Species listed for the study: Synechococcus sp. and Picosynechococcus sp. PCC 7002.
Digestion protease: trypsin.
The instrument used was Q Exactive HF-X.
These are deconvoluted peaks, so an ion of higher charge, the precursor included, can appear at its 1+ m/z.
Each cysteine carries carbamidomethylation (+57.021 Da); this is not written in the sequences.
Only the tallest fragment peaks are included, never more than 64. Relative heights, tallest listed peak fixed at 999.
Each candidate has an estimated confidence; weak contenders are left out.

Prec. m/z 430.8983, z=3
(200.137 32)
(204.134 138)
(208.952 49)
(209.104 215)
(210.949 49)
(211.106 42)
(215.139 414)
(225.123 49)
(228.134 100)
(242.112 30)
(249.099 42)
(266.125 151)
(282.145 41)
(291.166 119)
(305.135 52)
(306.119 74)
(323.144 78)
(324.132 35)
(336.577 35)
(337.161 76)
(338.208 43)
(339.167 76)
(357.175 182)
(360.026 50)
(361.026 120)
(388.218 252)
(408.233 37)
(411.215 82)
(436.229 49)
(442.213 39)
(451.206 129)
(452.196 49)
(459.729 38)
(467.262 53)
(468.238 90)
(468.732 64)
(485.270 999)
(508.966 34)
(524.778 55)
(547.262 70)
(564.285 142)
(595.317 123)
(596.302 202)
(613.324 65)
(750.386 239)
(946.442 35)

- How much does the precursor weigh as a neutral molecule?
  With 1.00728 as the proton mass, (m/z − 1.00728) × 3 = 1289.673 Da.

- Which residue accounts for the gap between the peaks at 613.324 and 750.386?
  Measured gap 137.062 versus residue mass 137.059: a match to histidine (H).

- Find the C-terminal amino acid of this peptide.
  Lysine, i.e. K.

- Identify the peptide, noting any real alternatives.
  EILNAHQPPSGK - 99%

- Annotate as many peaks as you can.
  {"485.270": "y5", "215.139": "a2", "388.218": "y4", "750.386": "y7", "209.104": "internal AH", "596.302": "y6-NH3", "266.125": "internal HQ", "204.134": "y2", "451.206": "internal NAHQ", "595.317": "y6-H2O", "291.166": "y3", "228.134": "internal LN", "468.238": "y9++", "411.215": "y8++", "323.144": "internal NAH", "339.167": "internal PPSG", "337.161": "internal AHQ", "613.324": "y6", "524.778": "y10++", "467.262": "y5-H2O", "436.229": "internal LNAH", "225.123": "b2-H2O", "338.208": "b3-H2O", "282.145": "internal PPS", "459.729": "y9-NH3++", "200.137": "internal LN-CO", "242.112": "internal PSG"}

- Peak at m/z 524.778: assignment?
  Assignment for m/z 524.778: y10++, i.e. the last 10 residues (LNAHQPPSGK), charge 2+.

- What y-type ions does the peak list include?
  y2, y3, y4, y5, y6, y7, y8, y9 and y10.

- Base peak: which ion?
  The signal at m/z 485.270 is annotated y5: the last 5 residues (PPSGK), charge 1+.